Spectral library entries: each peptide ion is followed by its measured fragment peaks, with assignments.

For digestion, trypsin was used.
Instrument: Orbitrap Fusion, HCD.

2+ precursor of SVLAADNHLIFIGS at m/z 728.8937
112.051 155
113.023 138
114.066 154
120.081 299 imm F
126.091 219
130.049 90
131.070 181
133.086 255
141.018 360
145.060 133 y2-H2O+
147.102 575
149.080 92
152.056 91
159.113 423 a2+
163.071 98 y2+
173.487 283
173.496 95
187.107 349 b2+
198.209 153
233.165 250
244.129 429
261.160 180
276.155 97 y3+
300.191 208 b3+
344.948 132
362.107 89
387.991 999
389.987 248
395.410 110
622.297 108
726.366 111
735.378 167
808.396 124 b8+
848.458 133
882.445 104
921.478 351 b9+
995.533 208
1034.564 457 b10+
1157.598 86 y11+
1181.629 467 b11+
Reliability: near certain